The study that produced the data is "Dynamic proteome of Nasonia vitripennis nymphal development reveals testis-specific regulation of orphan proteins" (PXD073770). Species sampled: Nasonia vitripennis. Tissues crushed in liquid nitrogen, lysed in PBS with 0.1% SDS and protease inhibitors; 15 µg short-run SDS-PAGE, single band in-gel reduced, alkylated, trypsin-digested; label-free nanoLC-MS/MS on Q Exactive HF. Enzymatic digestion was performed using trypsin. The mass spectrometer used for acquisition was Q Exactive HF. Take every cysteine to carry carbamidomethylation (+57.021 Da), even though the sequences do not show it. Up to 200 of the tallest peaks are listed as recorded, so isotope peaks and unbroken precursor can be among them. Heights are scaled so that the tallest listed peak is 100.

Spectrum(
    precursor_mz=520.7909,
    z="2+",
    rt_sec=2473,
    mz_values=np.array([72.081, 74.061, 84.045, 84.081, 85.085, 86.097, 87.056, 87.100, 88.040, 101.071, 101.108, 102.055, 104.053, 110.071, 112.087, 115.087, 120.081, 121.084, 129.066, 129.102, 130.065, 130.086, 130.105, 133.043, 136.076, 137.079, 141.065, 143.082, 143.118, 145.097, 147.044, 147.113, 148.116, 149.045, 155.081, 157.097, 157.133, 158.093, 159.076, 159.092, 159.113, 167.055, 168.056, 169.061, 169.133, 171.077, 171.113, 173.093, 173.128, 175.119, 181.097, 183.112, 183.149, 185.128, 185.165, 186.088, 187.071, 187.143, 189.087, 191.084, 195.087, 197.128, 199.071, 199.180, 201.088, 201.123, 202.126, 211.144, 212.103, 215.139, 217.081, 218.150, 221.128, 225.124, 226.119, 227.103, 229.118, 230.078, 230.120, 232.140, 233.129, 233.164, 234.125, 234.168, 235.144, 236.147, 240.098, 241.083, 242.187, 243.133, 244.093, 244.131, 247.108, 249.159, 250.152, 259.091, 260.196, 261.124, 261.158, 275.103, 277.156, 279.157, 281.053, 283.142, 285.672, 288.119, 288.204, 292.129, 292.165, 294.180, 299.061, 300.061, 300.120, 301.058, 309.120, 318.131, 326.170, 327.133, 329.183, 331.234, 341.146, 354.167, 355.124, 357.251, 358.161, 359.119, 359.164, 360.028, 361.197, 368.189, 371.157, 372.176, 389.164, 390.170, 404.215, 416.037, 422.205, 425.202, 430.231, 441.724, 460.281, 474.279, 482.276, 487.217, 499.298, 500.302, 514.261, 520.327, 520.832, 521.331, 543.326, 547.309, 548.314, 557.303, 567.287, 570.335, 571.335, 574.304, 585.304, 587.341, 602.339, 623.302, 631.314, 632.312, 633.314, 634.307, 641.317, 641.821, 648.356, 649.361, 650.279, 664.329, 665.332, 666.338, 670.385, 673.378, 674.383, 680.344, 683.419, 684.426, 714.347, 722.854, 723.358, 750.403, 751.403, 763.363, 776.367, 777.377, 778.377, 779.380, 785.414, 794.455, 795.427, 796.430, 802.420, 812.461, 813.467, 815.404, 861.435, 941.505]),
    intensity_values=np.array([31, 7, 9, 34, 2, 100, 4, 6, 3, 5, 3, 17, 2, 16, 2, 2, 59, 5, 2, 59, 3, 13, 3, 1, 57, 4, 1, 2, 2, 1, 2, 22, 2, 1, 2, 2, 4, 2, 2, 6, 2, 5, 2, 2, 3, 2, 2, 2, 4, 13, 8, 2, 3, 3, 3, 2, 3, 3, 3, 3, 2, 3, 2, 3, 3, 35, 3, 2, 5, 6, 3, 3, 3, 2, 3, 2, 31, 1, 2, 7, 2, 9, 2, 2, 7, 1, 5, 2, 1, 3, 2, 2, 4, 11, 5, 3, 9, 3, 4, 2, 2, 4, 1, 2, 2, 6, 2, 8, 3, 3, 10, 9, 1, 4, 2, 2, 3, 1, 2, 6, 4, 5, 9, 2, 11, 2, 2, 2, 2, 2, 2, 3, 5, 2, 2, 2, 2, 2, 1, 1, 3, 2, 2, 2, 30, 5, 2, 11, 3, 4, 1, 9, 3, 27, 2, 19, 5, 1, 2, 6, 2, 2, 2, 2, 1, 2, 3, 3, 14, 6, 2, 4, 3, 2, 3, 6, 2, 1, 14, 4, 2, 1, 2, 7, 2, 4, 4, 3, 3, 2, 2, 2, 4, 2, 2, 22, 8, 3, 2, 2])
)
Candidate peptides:
1) VEELAPNLR (99%)
Modifications: none
Chemical formula: C45H77N13O15
Bond coverage: 7 of 8
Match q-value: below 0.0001
Source protein: Signal recognition particle subunit SRP68 (100123460, A0A7M7GC05)
Location: 201-209
Measured neutral mass: 1039.567 Da
Peak annotations: 175.12 (y1), 288.20 (y2), 499.30 (y4), 250.15 (y4^2+), 570.34 (y5), 285.67 (y5^2+), 683.42 (y6), 812.46 (y7), 941.51 (y8), 229.12 (b2), 358.16 (b3), 158.09 (y1-NH3), 482.28 (y4-NH3), 277.16 (y5-NH3^2+), 794.46 (y7-H2O), 201.12 (a2), 283.14 (int. APN), 354.17 (int. EEL-H2O), 372.18 (int. EEL), 72.08 (V immonium), 84.05 (E-H2O immonium), 86.10 (L/I immonium), 87.06 (N immonium), 102.06 (E immonium), 112.09 (R-NH3 immonium), 87.10 (L/I immonium isotope), 202.13 (a2 isotope), 230.12 (b2 isotope), 359.16 (b3 isotope), 500.30 (y4 isotope), 571.34 (y5 isotope), 684.43 (y6 isotope), 813.47 (y7 isotope)
Likely co-fragmented peptide: LYKDNEFTSEALK/3 at m/z 519.93, with 147.11 (y1), 260.20 (y2), 331.23 (y3), 547.31 (y5), 648.36 (y6), 763.36 (b6), 795.43 (y7)